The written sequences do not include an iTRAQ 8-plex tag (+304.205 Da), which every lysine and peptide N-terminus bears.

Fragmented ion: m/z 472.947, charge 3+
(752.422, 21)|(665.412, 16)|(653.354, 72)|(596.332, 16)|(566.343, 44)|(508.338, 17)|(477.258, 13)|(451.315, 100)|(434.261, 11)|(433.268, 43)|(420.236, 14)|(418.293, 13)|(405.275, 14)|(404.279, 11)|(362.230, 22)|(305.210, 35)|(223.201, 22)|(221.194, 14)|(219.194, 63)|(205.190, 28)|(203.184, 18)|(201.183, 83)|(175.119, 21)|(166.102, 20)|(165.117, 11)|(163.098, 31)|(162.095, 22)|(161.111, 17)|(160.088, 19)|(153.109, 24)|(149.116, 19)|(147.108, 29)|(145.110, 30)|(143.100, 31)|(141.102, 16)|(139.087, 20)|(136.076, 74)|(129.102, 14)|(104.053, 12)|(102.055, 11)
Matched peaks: 451.32 -> y1, 566.34 -> y2, 665.41 -> y3, 362.23 -> b1, 433.27 -> b2, 596.33 -> b3, 653.35 -> b4, 752.42 -> b5, 405.28 -> a2, 136.08 -> imm(Y), 305.21 -> cleaved tag
Sequence: GAYGVVDK
Estimated confidence: 0.99
Elemental formula: C50[13C]14H105N15[15N]2O18
Theoretical neutral mass: 1415.8234 Da
Share of listed intensity explained: 41%
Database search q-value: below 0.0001
Observed mass: 1415.819 Da
Order taken from the database: none

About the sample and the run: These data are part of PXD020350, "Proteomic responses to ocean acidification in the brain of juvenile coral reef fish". The sample material stems from Acanthochromis polyacanthus. Experimental condition: material: whole brain; time: juvenile, 5 weeks old; extract: protein, tryptic peptides, SCX fractionated; mixed channels: control and elevated CO2 (short-term, long-term, inter-generational) for sensitive and tolerant parental phenotypes. The peptides come from proteins digested with trypsin. These spectra were measured on Q Exactive HF.